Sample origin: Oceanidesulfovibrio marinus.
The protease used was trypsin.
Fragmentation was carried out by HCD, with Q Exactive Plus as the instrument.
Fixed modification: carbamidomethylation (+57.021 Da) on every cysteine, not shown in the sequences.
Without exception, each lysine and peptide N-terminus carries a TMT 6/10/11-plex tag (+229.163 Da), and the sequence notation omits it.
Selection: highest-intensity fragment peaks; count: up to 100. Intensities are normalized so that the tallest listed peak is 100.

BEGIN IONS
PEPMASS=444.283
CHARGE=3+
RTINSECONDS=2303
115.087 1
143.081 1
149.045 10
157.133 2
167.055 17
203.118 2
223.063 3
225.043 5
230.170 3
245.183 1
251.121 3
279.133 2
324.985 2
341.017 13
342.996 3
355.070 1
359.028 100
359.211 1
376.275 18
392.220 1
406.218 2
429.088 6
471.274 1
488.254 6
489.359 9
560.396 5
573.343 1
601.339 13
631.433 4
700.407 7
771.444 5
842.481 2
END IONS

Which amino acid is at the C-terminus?
Lysine, symbol K.

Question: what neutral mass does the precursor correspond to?
Neutral mass: 1329.827 Da; formula: (m/z − 1.00728) × 3.

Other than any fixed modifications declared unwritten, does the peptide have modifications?
Negative.

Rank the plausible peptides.
EELVAAIK (prob. 0.99)

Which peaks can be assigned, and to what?
376.275 [y1], 489.359 [y2], 245.183 [y2++], 560.396 [y3], 631.433 [y4], 359.211 [b1], 488.254 [b2], 601.339 [b3], 700.407 [b4], 771.444 [b5], 842.481 [b6], 573.343 [a3], 230.170 [whole tag]

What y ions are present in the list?
y1, y2, y3 and y4.

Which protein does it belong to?
Rho termination factor, N-terminal domain (DQK91_04380, A0A6P1ZP84), residues 26 to 33.

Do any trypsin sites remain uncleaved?
No missed cleavages.

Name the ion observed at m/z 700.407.
The peak at m/z 700.407 is assigned to b4, which represents the first 4 residues (EELV), charge 1+.